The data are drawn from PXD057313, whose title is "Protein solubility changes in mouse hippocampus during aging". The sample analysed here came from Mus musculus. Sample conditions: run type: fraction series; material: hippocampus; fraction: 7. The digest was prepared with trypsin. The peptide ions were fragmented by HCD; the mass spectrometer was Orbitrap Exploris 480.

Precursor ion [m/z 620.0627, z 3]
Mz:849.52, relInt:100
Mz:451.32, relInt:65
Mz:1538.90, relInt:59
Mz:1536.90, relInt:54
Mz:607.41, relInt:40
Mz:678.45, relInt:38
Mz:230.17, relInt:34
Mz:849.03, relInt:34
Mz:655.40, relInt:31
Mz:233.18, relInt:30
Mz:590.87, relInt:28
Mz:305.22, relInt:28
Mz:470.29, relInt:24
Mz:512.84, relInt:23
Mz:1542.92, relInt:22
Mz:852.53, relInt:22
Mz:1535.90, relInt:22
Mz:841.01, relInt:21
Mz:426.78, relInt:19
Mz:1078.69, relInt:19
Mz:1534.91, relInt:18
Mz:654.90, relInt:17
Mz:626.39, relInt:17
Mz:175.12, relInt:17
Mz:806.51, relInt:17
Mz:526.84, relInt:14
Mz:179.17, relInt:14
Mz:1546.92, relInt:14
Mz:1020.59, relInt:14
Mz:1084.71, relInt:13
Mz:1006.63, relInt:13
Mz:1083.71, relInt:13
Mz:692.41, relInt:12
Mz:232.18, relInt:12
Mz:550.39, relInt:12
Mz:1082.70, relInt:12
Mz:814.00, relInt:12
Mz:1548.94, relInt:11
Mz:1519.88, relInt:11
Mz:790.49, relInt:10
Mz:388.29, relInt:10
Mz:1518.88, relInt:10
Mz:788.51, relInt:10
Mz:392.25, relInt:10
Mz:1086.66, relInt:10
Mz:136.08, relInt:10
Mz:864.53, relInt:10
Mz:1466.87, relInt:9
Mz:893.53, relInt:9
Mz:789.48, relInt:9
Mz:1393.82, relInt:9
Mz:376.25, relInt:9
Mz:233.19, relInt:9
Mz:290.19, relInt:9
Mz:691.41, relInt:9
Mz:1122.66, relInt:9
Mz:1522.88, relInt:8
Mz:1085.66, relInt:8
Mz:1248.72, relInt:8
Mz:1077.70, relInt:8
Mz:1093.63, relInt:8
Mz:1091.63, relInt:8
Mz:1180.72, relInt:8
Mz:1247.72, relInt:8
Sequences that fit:
* [TMTpro]-K[TMTpro]DSIQAGVK[TMTpro] (very strong, 99%)
Elemental formula: C64[13C]21H147N15[15N]6O23; Precursor error: +8.5 ppm; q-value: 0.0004; Protein: G-protein coupled receptor-associated sorting protein 1 (Gprasp1, Q5U4C1); Residues: 879-887; Organism: Mus musculus; Measured neutral mass: 1857.166 Da; Order not fixed by the main ion series: K1-D2
Fragment annotation: y1 = 451.32 | y2 = 550.39 | y3 = 607.41 | y4 = 678.45 | y5 = 806.51 | y7 = 1006.63 | b2++ = 426.78 | b3++ = 470.29 | b4++ = 526.84 | b5 = 1180.72 | b5++ = 590.87 | b6++ = 626.39 | b7++ = 654.90 | y5-NH3 = 789.48 | cleaved tag = 305.22